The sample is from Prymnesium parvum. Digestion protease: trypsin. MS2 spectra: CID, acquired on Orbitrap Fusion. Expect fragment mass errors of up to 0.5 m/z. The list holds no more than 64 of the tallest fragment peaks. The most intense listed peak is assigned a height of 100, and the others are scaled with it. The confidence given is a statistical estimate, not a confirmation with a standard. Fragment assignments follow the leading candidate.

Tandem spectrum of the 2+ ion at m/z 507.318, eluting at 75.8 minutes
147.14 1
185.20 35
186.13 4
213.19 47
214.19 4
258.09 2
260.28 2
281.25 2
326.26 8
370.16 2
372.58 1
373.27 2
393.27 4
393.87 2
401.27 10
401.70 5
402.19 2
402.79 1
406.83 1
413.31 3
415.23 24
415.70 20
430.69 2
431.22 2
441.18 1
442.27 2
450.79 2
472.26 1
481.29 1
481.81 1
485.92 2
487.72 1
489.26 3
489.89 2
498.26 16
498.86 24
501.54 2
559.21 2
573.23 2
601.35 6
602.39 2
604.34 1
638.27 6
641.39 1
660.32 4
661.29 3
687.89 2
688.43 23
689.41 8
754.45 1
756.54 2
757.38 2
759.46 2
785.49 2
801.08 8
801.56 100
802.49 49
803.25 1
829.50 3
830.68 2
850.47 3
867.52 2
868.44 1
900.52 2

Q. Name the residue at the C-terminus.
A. Lysine [K].

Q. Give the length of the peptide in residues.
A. It contains 9 residues.

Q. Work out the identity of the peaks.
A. {"260.28": "y2", "601.35": "y5", "688.43": "y6", "801.56": "y7", "401.27": "y7(2+)", "213.19": "b2", "326.26": "b3", "413.31": "b4", "867.52": "b8", "850.47": "b8-17", "185.20": "a2", "498.26": "prec-18(2+)", "602.39": "y5 isotope", "689.41": "y6 isotope", "802.49": "y7 isotope", "868.44": "b8 isotope"}

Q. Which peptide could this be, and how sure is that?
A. LVLSNNLLK
Assignment confidence: 99%

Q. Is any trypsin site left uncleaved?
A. Missed cleavages: none.

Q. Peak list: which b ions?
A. b2, b3, b4 and b8.

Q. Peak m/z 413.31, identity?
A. The peak at m/z 413.31 is the ion b4, which here means the first 4 residues (LVLS), charge 1+.

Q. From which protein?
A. Uncharacterized protein (AB1Y20_022679, A0AB34JJN8), residues 217 to 225.